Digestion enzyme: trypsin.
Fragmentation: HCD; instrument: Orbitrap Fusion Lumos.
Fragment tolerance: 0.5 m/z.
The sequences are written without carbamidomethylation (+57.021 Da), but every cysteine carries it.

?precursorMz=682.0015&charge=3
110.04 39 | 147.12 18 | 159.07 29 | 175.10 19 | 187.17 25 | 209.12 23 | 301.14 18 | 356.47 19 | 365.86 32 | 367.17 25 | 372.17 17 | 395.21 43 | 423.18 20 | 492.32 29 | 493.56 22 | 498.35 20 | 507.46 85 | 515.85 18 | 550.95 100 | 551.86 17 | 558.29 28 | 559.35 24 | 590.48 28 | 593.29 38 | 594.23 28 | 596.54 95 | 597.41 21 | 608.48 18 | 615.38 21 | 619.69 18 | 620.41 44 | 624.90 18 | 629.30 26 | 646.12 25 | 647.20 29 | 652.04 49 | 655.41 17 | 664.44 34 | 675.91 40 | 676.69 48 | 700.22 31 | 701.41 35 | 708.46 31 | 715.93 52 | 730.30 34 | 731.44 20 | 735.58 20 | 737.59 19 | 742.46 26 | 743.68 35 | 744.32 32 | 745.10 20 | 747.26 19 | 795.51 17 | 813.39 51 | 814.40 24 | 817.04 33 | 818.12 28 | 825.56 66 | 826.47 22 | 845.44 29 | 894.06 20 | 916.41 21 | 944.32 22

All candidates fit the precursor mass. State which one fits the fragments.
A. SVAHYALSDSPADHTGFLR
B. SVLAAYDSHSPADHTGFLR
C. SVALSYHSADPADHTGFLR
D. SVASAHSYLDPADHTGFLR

Best fit: A

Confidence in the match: confident
Matched peaks:
110.04	H immonium
159.07	a2
175.10	y1
187.17	b2
365.86	y6 2+
395.21	b4
423.18	y7 2+
492.32	y4
507.46	y9 2+
550.95	y10 2+
558.29	b5
593.29	y5
596.54	y16 3+
608.48	y11 2+
629.30	b6
652.04	y12 2+
708.46	y13 2+
730.30	y6
731.44	y6 iso1
742.46	b7
743.68	y14 2+
825.56	y15 2+
845.44	y7
894.06	y16 2+
916.41	y8
944.32	b9